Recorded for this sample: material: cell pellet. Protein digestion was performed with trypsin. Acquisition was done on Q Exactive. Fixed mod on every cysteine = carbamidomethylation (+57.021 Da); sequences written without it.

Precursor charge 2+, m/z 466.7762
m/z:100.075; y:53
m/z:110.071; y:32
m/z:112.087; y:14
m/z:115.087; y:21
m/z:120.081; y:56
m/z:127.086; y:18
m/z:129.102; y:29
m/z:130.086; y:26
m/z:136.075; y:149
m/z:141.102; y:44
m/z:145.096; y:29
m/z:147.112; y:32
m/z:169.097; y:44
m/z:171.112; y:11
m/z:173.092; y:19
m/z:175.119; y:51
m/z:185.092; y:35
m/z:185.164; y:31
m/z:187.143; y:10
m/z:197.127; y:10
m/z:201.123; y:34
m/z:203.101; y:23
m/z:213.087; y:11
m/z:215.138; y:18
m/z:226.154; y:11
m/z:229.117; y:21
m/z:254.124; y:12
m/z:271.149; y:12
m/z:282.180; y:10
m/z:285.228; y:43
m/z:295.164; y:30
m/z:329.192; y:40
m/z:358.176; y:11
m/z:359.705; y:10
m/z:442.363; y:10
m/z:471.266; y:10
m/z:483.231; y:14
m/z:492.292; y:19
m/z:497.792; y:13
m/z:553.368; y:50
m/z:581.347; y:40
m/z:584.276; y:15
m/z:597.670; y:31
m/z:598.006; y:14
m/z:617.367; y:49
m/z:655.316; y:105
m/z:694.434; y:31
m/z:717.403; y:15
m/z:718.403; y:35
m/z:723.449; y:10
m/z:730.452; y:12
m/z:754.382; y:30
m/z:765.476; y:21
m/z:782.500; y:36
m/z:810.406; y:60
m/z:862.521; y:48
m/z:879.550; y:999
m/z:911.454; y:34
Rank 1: TTIPIM(ox)LK, 90%
Formula: C42H77N9O12S; Calculated monoisotopic mass: 931.5412 Da; Bonds covered: 3 of 7; Neutral mass: 931.538 Da
Peak annotations: 553.37 -> y(5)-CH4SO; 617.37 -> y(5); 185.09 -> b(2)-H2O; 147.11 -> y(1); 129.10 -> y(1)-H2O; 130.09 -> y(1)-NH3; 203.10 -> b(2); 730.45 -> y(6)